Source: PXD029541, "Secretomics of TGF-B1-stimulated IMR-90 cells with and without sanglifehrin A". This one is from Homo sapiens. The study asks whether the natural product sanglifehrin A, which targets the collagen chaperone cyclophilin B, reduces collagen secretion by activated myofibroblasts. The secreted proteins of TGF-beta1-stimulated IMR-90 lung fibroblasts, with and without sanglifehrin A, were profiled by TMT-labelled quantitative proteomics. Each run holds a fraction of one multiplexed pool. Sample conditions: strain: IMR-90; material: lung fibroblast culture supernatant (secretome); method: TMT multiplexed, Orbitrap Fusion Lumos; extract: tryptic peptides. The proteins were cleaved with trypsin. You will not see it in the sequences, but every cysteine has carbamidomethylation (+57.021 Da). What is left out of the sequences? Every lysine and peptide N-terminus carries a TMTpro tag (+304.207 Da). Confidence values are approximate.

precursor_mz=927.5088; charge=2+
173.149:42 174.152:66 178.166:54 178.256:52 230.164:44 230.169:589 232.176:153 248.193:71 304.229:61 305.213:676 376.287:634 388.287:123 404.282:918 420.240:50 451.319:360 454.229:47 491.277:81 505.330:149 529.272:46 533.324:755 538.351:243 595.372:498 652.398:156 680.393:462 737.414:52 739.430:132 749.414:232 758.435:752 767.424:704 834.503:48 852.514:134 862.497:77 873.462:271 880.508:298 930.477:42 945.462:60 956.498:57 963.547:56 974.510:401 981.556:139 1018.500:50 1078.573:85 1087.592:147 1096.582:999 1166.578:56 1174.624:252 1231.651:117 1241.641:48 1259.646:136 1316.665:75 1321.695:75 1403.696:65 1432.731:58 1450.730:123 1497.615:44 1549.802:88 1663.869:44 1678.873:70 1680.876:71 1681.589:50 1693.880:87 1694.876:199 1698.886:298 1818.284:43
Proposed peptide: VEFSLTDYGSK, probability 99%
Modifications: only the fixed ones | Formula: C72[13C]14H134N14[15N]4O26 | Theoretical neutral mass: 1853.0068 Da | Protein match: Collagen alpha-3(VI) chain (COL6A3, P12111) | Residues: 2685-2695 | Organism: Homo sapiens | Measured neutral mass: 1853.003 Da | Order taken from the database: none
Fragment annotation:
* 1096.582 = b7
* 404.282 = b1
* 533.324 = b2
* 758.435 = y4
* 767.424 = b4
* 305.213 = tag ion
* 376.287 = a1
* 595.372 = y3
* 680.393 = b3
* 974.510 = y6
* 451.319 = y1
* 880.508 = b5
* 873.462 = y5
* 1174.624 = y8
* 538.351 = y2
* 749.414 = b4-H2O
* 652.398 = a3
* 505.330 = a2
* 1087.592 = y7
* 981.556 = b6
* 1259.646 = b8
* 852.514 = a5
* 739.430 = a4
* 1450.730 = y10
* 1231.651 = a8
* 1078.573 = b7-H2O
* 862.497 = b5-H2O
* 1321.695 = y9
* 1316.665 = b9
* 1403.696 = b10
* 1432.731 = y10-H2O
* 956.498 = y6-H2O
* 963.547 = b6-H2O
* 1241.641 = b8-H2O